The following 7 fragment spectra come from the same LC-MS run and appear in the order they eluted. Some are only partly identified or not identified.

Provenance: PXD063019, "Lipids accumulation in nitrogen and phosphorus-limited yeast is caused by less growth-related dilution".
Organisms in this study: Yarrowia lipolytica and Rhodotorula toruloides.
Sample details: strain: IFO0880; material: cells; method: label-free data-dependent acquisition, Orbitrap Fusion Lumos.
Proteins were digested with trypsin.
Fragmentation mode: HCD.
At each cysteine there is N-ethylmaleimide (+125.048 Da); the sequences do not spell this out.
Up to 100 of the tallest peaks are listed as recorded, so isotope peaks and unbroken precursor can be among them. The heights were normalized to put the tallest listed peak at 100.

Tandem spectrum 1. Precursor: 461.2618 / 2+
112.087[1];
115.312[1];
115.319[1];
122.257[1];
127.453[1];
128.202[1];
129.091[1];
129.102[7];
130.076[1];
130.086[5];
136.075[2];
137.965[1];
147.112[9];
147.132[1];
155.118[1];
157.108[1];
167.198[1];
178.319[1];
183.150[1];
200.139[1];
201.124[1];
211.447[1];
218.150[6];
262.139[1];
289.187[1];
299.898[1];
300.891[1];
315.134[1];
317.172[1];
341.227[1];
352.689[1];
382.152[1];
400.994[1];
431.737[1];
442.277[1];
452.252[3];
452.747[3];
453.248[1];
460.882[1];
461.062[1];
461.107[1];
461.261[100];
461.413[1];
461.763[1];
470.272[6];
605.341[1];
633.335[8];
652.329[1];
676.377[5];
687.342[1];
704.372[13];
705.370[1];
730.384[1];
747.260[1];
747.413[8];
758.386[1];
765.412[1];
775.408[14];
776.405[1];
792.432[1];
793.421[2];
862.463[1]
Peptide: RLAEYAAK 0.98
Mods: none | Precursor mass error: +1.2 ppm | Backbone bonds with an ion: 7 of 7 | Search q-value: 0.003
Assigned peaks: 112.087 -> immonium R-NH3, 129.102 -> y1-H2O, 130.086 -> y1-NH3, 136.075 -> immonium Y, 147.112 -> y1, 200.139 -> y2-H2O, 201.124 -> y2-NH3, 218.150 -> y2, 289.187 -> y3, 317.172 -> b5^2, 341.227 -> b3, 352.689 -> b6^2, 442.277 -> a4, 452.252 -> y4, 452.747 -> precursor-NH3^2, 453.248 -> precursor-NH3^2 13C, 461.261 -> precursor^2, 461.763 -> precursor^2 13C, 470.272 -> b4, 605.341 -> a5, 633.335 -> b5, 652.329 -> y6, 676.377 -> a6, 687.342 -> b6-NH3, 704.372 -> b6, 705.370 -> b6 13C, 747.413 -> a7, 758.386 -> b7-NH3, 765.412 -> y7, 775.408 -> b7, 776.405 -> b7 13C

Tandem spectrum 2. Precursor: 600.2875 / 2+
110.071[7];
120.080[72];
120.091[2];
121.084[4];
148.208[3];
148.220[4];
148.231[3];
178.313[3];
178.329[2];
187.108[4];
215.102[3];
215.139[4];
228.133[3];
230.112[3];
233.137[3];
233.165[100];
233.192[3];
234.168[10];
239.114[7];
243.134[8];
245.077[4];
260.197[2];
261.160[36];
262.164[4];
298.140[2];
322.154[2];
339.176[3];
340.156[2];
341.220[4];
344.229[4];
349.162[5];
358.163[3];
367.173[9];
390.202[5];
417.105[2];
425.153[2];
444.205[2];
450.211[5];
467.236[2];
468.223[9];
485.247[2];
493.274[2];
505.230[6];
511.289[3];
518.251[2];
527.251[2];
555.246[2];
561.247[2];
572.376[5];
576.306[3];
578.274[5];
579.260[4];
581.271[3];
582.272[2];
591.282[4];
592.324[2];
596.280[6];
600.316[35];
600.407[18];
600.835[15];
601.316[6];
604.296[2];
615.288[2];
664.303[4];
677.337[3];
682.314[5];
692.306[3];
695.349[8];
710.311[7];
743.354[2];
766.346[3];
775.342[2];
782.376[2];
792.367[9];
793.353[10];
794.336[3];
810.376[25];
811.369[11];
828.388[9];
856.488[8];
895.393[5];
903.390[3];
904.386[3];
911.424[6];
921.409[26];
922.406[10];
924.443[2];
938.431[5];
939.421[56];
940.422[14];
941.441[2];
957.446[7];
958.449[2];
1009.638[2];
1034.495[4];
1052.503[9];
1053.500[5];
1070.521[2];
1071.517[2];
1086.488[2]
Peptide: not identified

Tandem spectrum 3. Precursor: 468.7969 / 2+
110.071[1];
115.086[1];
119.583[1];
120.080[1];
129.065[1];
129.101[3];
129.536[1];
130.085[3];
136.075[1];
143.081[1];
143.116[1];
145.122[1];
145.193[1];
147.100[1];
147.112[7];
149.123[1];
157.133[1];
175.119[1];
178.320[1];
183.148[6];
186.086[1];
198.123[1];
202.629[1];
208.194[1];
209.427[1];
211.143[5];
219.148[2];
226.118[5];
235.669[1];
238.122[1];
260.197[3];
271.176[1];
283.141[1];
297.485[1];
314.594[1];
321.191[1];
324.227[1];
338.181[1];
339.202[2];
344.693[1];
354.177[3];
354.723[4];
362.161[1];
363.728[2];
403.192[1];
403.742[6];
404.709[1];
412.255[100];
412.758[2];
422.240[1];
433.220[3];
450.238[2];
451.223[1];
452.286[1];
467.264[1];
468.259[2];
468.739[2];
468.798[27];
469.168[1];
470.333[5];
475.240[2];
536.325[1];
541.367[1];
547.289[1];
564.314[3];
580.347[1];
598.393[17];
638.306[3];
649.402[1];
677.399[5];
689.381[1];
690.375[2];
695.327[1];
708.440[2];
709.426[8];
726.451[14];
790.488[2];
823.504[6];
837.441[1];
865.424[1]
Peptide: LPQGAPLIK 0.99
Mods: none | Precursor mass error: -1.2 ppm | Backbone bonds with an ion: 8 of 8 | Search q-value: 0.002
Assigned peaks: 129.065 -> int(GA), 129.101 -> y1-H2O, 130.085 -> y1-NH3, 147.112 -> y1, 183.148 -> a2, 186.086 -> int(QG), 198.123 -> int(PQ-CO), 211.143 -> b2, 226.118 -> int(PQ), 235.669 -> y4^2, 260.197 -> y2, 283.141 -> int(PQG), 321.191 -> b3-H2O, 324.227 -> int(PLI), 339.202 -> b3, 354.177 -> int(PQGA), 363.728 -> y7^2, 403.742 -> y8-NH3^2, 412.255 -> y8^2, 412.758 -> y8^2 13C, 450.238 -> b5-NH3, 468.798 -> precursor^2, 541.367 -> y5, 547.289 -> b6-NH3, 564.314 -> b6, 598.393 -> y6, 649.402 -> a7, 677.399 -> b7, 709.426 -> y7-NH3, 726.451 -> y7, 790.488 -> b8, 823.504 -> y8

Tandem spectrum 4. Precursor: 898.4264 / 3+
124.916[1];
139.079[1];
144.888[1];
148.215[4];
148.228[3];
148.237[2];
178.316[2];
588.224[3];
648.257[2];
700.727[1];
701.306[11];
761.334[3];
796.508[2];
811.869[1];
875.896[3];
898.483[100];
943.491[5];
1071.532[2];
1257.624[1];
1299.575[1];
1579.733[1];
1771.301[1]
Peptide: TLSPDRAPSDGDSHWQPTFAPASPR 0.60
Assigned peaks: 811.869 -> b15^2, 875.896 -> b16^2, 943.491 -> y9, 1071.532 -> y10, 1257.624 -> y11, 1299.575 -> b13, 1579.733 -> y14-NH3

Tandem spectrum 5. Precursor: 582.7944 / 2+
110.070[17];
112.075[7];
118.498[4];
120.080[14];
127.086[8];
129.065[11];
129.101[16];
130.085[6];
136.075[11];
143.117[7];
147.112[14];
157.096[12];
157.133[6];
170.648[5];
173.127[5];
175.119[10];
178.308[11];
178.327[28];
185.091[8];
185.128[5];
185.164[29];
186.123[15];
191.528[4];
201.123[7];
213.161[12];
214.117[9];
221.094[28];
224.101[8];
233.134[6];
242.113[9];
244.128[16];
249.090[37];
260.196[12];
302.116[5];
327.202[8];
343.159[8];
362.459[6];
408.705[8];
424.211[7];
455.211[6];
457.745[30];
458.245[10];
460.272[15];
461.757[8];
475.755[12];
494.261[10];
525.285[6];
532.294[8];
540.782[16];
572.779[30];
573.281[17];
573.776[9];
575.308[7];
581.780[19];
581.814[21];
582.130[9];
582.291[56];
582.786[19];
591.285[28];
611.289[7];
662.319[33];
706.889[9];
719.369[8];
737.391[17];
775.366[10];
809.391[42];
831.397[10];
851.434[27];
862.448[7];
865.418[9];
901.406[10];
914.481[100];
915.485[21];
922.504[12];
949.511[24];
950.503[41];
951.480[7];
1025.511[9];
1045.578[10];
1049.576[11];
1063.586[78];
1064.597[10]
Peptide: none found

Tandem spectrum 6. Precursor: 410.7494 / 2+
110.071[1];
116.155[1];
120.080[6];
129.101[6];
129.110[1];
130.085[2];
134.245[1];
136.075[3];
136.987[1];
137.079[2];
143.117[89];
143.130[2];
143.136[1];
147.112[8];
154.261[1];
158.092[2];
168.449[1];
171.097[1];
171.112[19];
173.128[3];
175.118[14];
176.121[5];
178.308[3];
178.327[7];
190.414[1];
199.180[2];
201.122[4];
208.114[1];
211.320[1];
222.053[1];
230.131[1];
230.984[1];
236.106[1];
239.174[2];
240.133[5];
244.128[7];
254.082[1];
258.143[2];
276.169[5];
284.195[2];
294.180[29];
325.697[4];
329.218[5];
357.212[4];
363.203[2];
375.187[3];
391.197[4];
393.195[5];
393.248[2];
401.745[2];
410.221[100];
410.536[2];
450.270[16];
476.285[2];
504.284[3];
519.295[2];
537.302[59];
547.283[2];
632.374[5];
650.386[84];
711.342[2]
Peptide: GLLSGVFK 0.95
Mods: none | Precursor mass error: -1.5 ppm | Backbone bonds with an ion: 6 of 7 | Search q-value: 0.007
Assigned peaks: 120.080 -> immonium F, 129.101 -> y1-H2O, 130.085 -> y1-NH3, 143.117 -> a2, 147.112 -> y1, 171.112 -> b2, 173.128 -> int(LS-CO), 201.122 -> int(LS), 240.133 -> int(LSG-H2O), 244.128 -> int(SGV), 258.143 -> int(LSG), 276.169 -> y2-H2O, 284.195 -> b3, 294.180 -> y2, 325.697 -> y6^2, 357.212 -> int(LSGV), 391.197 -> int(SGVF), 393.248 -> y3, 401.745 -> precursor-H2O^2, 450.270 -> y4, 519.295 -> y5-H2O, 537.302 -> y5, 632.374 -> y6-H2O, 650.386 -> y6

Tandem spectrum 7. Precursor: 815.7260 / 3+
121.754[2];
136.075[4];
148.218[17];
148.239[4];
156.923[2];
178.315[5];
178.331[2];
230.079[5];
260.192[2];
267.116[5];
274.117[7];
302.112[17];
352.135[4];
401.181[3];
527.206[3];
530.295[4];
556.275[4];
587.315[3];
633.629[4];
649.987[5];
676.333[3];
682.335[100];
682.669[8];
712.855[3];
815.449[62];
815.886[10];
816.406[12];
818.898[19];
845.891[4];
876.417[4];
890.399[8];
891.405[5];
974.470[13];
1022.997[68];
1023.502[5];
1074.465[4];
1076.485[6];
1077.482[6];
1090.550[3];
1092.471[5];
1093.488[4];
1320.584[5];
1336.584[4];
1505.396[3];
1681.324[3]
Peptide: DWVPPVDPDIEREEAEAAAHAK 0.90
Mods: none | Precursor mass error: -1.9 ppm | Backbone bonds with an ion: 6 of 21 | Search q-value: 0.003
Assigned peaks: 274.117 -> a2, 302.112 -> b2, 401.181 -> b3, 682.335 -> y19^3, 682.669 -> y19^3 13C, 712.855 -> y13^2, 818.898 -> y15^2, 876.417 -> y16^2, 974.470 -> y18^2, 1022.997 -> y19^2, 1023.502 -> y19^2 13C